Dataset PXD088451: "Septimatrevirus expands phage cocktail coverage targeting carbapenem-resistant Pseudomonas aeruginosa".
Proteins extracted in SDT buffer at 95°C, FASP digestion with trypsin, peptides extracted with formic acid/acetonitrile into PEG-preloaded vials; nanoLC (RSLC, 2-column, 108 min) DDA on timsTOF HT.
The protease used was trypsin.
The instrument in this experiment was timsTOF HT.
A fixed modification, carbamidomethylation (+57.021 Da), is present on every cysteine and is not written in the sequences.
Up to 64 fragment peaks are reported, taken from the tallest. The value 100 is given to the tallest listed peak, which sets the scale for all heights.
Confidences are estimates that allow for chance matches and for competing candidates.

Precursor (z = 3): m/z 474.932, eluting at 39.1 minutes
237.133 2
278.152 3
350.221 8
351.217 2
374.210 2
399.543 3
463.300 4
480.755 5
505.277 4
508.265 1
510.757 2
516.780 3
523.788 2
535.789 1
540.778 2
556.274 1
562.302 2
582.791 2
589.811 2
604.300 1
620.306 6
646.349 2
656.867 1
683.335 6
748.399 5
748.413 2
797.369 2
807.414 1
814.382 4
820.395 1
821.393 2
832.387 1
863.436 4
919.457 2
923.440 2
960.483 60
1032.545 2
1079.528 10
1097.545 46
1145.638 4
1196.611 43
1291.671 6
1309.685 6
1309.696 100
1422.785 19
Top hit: ILVHPDKDQVMK
Match confidence: 0.99
Other contenders: nothing close
Modified residues: none | Backbone bonds with an ion: 10 of 11 | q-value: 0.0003
Identified fragments:
237.13: internal VH
278.15: y2
350.22: internal LVH
399.54: y10³⁺
463.30: b4
505.28: y4
523.79: b9²⁺
589.81: y10-H2O²⁺
620.31: y5
646.35: y11-H2O²⁺
683.34: internal PDKDQV
748.40: y6
863.44: y7
960.48: y8
1079.53: y9-H2O
1097.55: y9
1145.64: b10
1196.61: y10
1291.67: y11-H2O
1309.70: y11
1422.79: precursor